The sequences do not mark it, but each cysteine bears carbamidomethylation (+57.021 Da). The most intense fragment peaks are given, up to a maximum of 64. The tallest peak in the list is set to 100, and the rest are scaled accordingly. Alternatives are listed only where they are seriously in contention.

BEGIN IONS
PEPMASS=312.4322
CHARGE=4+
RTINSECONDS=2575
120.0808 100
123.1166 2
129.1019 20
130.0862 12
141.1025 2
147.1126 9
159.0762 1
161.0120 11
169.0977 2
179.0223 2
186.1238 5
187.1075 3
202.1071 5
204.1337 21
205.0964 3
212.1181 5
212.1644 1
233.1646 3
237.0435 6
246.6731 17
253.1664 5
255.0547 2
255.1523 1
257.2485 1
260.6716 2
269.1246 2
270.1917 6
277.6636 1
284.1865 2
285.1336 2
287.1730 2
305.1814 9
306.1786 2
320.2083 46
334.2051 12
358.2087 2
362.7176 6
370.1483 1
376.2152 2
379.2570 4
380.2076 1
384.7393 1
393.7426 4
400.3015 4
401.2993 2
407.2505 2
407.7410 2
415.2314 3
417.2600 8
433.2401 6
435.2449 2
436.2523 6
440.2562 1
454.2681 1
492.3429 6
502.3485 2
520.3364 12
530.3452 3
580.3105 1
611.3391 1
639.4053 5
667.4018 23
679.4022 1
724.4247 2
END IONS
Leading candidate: FIRIHFGATGK - confident, 99%
Modifications: none
Chemical formula: C59H91N17O13
Monoisotopic mass: 1245.6982 Da
Precursor error: +1.2 ppm
Explained intensity: 65%
Bonds covered: 8 of 10
Observed mass: 1245.700 Da
Order not fixed by the main ion series: F1-R3
Explained peaks: Imm-F (120.0808); y_1-H2O (129.1019); y_1-NH3 (130.0862); y_1 (147.1126); int. TG (159.0762); y_2-H2O (186.1238); y_2-NH3 (187.1075); y_2 (204.1337); int. FG (205.0964); a_2 (233.1646); int. IR (270.1917); int. HF (285.1336); y_3-H2O (287.1730); y_3 (305.1814); b_5^2 (334.2051); y_4-H2O (358.2087); y_4 (376.2152); int. RIH (407.2505); b_6^2 (407.7410); y_5-H2O (415.2314); b_3 (417.2600); y_5 (433.2401); b_7^2 (436.2523); a_4 (502.3485); int. IRIH (520.3364); b_4 (530.3452); y_6 (580.3105); a_5 (639.4053); b_5 (667.4018)

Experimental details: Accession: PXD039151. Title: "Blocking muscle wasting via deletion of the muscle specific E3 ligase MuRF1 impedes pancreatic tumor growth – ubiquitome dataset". Sample from Mus musculus. The study asks whether the muscle-specific E3 ubiquitin ligase MuRF1 is required for muscle wasting caused by pancreatic cancer. Wild-type and MuRF1 knockout mice received orthotopic KPC pancreatic tumor cells or saline (sham), and tibialis anterior muscles were collected over tumor progression. This dataset covers the ubiquitinome, measured on pooled muscle samples per group. Recorded for this sample: material: tibialis anterior muscle (pooled); extract: diGly (K-ε-GG) ubiquitin remnant peptide enrichment. Peptides were generated by digestion with trypsin. Mass spectrometer Orbitrap Fusion Lumos, fragmentation HCD.